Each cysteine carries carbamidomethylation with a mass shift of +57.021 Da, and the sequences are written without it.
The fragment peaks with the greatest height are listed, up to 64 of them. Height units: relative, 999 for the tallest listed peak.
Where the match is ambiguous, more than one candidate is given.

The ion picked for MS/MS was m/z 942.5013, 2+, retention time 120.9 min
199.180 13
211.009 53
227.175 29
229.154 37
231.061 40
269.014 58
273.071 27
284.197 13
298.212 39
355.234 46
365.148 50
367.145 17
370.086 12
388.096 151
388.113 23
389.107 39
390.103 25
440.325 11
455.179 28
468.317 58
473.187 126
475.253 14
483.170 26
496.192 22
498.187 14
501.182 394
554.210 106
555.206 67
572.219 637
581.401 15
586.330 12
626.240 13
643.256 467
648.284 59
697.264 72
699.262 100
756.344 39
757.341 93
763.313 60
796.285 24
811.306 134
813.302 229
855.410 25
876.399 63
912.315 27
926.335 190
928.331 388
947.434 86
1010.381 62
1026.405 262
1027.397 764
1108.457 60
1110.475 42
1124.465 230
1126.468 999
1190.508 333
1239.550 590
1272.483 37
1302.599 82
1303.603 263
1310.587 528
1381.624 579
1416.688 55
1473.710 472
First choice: ILAIGLINEALDEGDAQ[Deamidated]K (confidence 0.60)
Observed mass: 1882.988 Da
What each peak is:
m/z 648.284: y6
m/z 763.313: y7 +D
m/z 876.399: y8 +L
m/z 947.434: y9 +A
m/z 1190.508: y11 +NE
m/z 1303.603: y12 +I
m/z 1416.688: y13 +L
m/z 1473.710: y14 +G
m/z 227.175: b2 +IL
m/z 298.212: b3 +A
m/z 468.317: b5 +IG
m/z 581.401: b6 +L
m/z 199.180: a2
m/z 440.325: a5

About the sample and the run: Biological source: Homo sapiens. Sample details: material: synovial tissue biopsy; clinical group: rheumatoid arthritis, lymphoid pathotype; treatment: none (treatment-naive); extract: total proteome. Protease for the digest: trypsin. Instrument used: Q Exactive.